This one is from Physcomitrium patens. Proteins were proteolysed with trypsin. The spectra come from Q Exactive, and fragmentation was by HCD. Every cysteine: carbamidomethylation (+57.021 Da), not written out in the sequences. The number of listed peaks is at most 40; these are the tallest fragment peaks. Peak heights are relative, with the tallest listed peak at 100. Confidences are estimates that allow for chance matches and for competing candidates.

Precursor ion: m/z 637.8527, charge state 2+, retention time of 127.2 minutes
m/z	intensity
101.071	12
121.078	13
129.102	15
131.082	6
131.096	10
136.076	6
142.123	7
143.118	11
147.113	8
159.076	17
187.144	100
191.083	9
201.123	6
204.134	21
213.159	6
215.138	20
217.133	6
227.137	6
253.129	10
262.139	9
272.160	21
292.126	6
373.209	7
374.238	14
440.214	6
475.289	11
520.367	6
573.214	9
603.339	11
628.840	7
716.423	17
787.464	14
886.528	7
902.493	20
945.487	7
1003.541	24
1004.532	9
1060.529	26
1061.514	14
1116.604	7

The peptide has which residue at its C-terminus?
It is lysine (K).

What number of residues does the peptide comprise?
Peptide length = 13 residues.

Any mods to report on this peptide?
None to report.

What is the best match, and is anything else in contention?
TGLTDAIQTGIGK
Certainty: 99%

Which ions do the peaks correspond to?
| m/z | ion |
|---|---|
| 1003.541 | y10+ |
| 272.160 | b3+ |
| 204.134 | y2+ |
| 902.493 | y9+ |
| 716.423 | y7+ |
| 159.076 | b2+ |
| 129.102 | y1-H2O+ |
| 787.464 | y8+ |
| 374.238 | y4+ |
| 101.071 | imm. Q |
| 603.339 | y6+ |
| 475.289 | y5+ |
| 147.113 | y1+ |
| 373.209 | b4+ |
| 628.840 | prec-H2O++ |
| 131.082 | a2+ |